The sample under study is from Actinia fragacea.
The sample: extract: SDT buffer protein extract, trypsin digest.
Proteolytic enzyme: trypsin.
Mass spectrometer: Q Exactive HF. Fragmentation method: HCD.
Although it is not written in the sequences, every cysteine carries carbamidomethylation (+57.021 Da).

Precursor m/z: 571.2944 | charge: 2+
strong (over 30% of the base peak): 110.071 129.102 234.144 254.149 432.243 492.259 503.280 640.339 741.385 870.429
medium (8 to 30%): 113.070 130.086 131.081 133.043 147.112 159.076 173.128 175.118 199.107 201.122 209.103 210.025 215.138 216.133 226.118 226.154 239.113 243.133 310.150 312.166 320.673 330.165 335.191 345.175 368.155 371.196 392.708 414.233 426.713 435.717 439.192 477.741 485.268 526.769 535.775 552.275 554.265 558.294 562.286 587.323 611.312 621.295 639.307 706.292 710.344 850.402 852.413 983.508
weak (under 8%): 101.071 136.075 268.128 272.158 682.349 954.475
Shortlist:
1. ASLETHAPTSK, probability 0.99
Molecular formula: C48H80N14O18; Theoretical neutral mass: 1140.5775 Da; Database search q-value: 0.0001; Precursor neutral mass: 1140.574 Da; Residues whose order the peaks leave open: none
Ions assigned: y1 147.11 | y2 234.14 | y3 335.19 | y4 432.24 | y5 503.28 | y6 640.34 | y6++ 320.67 | y7 741.39 | y7++ 371.20 | y8 870.43 | y8++ 435.72 | y9 983.51 | y9++ 492.26 | y10++ 535.78 | b2 159.08 | b3 272.16 | b6 639.31 | b7 710.34 | y1-H2O 129.10 | y1-NH3 130.09 | y2-H2O 216.13 | y4-H2O 414.23 | y5-H2O 485.27 | y8-H2O 852.41 | y8-H2O++ 426.71 | y10-H2O++ 526.77 | b3-H2O 254.15 | b6-H2O 621.30 | a2 131.08 | a6 611.31 | a7 682.35 | parent-H2O++ 562.29 | internal SL-CO 173.13 | internal PT 199.11 | internal SL 201.12 | internal HA 209.10 | internal LE-CO 215.14 | internal TH 239.11 | internal LE 243.13 | internal THA 310.15 | internal SLE 330.17 | internal ETH 368.16 | internal ETHA 439.19 | immonium H 110.07